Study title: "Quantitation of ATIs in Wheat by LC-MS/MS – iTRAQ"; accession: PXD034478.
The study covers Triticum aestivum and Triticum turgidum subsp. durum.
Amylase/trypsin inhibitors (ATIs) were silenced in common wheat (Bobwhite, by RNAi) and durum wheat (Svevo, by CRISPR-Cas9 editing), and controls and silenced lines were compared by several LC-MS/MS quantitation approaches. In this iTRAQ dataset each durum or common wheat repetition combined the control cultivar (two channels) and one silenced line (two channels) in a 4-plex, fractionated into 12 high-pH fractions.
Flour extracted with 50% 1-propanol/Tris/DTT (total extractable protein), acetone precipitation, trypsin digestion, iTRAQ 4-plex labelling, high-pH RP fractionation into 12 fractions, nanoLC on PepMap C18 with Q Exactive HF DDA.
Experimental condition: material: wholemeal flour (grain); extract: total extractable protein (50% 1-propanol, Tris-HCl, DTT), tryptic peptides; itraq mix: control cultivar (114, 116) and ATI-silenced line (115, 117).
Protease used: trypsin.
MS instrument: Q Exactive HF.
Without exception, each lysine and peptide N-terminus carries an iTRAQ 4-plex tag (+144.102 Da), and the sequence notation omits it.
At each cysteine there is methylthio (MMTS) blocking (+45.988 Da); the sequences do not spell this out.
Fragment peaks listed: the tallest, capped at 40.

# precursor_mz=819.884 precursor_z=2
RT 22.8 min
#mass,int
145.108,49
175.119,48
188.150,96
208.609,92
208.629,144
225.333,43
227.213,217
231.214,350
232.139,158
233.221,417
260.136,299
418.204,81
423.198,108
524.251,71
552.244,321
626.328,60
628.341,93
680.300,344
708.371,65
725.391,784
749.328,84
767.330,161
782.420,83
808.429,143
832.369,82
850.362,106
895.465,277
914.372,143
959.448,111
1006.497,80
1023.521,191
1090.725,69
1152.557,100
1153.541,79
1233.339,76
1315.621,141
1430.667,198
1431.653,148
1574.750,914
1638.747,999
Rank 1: DYEQSM[Oxidation]PPLGEGR
Estimated probability: 99%
Modified residues: oxidation on M6
Molecular formula: C66[13C]3H107N18[15N]O25S
Monoisotopic mass: 1637.7477 Da
Bond coverage: 10 of 12
What each peak is: 145.108 tag ion | 175.119 y1 | 232.139 y2 | 260.136 b1 | 418.204 y4 | 423.198 b2 | 524.251 a3 | 552.244 b3 | 628.341 y6 | 680.300 b4 | 708.371 y7-NH3 | 725.391 y7 | 749.328 b5-H2O | 767.330 b5 | 808.429 y8-CH4SO | 895.465 y9-CH4SO | 914.372 b6 | 959.448 y9 | 1023.521 y10-CH4SO | 1152.557 y11-CH4SO | 1315.621 y12-CH4SO | 1638.747 precursor